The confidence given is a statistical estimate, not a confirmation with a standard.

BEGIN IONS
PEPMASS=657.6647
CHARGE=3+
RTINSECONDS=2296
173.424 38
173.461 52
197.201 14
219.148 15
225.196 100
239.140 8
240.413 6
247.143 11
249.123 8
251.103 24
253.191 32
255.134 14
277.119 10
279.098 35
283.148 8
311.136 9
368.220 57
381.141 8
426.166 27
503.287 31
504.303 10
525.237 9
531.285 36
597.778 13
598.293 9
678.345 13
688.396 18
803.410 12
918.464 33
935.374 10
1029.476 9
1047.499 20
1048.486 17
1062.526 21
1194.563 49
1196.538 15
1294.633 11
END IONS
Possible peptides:
1. [Delta:H(2)C(2)]-ILDYFVFEDDGKDQIK (90%)
Modified residues: an acetaldehyde adduct on the N-terminus
Intensity explained: 69%
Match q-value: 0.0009
Source protein: ABC transporter, ATP-binding protein (HMPREF0397_0119, D5RA84)
Residues whose order the peaks leave open: I1-L2, G11-K12, D13-K16
Annotated peaks: 219.148 FV-CO internal, 225.196 a2, 247.143 FV internal, 249.123 FE-CO internal, 251.103 DY-CO internal, 253.191 b2, 277.119 FE internal, 279.098 DY internal, 368.220 b3, 426.166 DYF internal, 503.287 y4, 525.237 DYFV internal, 531.285 b4, 597.778 y10(2+), 678.345 b5, 688.396 y6, 803.410 y7, 918.464 y8, 1029.476 y9-H2O, 1047.499 y9, 1194.563 y10

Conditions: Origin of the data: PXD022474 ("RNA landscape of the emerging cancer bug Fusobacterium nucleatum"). Origin (species): Fusobacterium nucleatum subsp. nucleatum ATCC 23726. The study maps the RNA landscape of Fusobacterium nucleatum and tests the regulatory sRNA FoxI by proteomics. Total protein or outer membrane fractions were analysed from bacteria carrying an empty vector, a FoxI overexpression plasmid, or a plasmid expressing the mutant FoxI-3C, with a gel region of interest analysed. The sample: strain: ATCC 23726. The digesting enzyme was trypsin. Acquisition details: instrument Orbitrap Fusion, fragmentation HCD.